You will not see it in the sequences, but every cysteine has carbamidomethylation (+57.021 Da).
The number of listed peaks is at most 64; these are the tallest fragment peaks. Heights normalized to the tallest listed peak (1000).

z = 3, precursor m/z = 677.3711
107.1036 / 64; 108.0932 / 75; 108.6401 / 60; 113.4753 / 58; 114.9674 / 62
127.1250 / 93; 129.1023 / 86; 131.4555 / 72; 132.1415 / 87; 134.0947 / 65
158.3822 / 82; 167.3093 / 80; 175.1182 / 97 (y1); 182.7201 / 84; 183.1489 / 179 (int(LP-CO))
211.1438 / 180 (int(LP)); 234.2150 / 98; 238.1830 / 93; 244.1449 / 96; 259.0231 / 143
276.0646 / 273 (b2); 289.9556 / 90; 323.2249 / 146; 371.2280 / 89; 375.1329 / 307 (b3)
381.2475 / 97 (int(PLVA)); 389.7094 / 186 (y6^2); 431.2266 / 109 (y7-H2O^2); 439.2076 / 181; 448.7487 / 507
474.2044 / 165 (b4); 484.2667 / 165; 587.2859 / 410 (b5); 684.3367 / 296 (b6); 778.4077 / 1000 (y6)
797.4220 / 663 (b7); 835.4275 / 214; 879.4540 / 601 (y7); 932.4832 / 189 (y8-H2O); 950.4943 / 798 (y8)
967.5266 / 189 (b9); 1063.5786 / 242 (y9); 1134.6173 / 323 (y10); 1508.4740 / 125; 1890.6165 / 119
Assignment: CDVVLPLVAIATPIEYTR, probability 0.99
Elemental formula: C92H152N22O27S | Calculated monoisotopic mass: 2029.0918 Da | Mass error: -0.2 ppm | Explained intensity: 68% | Bond coverage: 12 of 17 | Order not fixed by the main ion series: C1-D2, P13-T17

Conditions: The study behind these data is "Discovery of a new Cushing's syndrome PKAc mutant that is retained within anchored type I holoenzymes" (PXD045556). Species in the dataset: Escherichia coli and Homo sapiens. Recorded for this sample: material: purified recombinant PKA catalytic subunit; genotype: wild type PKAc; method: nano-LC C18, Orbitrap Fusion, HCD DDA.